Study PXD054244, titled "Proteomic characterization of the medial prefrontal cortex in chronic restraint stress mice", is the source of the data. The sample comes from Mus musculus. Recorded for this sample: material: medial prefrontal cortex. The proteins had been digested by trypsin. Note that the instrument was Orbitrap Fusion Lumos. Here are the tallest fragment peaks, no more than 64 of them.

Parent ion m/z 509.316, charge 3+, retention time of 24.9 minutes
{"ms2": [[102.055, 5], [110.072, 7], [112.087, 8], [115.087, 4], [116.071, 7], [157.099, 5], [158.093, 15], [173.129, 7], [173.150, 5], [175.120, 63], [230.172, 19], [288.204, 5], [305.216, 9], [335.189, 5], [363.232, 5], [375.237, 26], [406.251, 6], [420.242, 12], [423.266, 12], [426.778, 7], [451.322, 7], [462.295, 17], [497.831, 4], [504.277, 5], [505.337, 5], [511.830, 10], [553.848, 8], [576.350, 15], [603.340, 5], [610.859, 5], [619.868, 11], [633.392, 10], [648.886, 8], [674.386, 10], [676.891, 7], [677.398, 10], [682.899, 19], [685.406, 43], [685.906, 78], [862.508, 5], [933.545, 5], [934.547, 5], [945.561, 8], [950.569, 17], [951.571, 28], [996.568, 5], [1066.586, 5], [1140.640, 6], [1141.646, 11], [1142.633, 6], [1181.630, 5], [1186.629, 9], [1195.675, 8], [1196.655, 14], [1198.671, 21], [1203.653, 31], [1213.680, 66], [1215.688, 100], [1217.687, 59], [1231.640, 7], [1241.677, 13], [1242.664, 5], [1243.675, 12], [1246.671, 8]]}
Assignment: [TMTpro]-DK[TMTpro]AVESLR [0.99]
Modifications: a TMTpro tag on the N-terminus and a TMTpro tag on K2
Elemental formula: C54[13C]14H118N14[15N]4O20
Intensity explained: 24%
Cleavages seen: 7 of 7
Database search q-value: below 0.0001
Order not shown by the fragments: none
Ions assigned: 175.120 y1 +R, 288.204 y2 +L, 375.237 y3 +S, 504.277 y4 +E, 674.386 y6 +AV, 553.848 y7++ +K[TMTpro], 420.242 b1 +[TMTpro]-D, 426.778 b2++ +K[TMTpro], 462.295 b3++ +A, 511.830 b4++ +V, 576.350 b5++ +E, 619.868 b6++ +S, 158.093 y1-NH3, 610.859 b6-H2O++, 102.055 E immonium, 112.087 R-NH3 immonium, 305.216 cleaved tag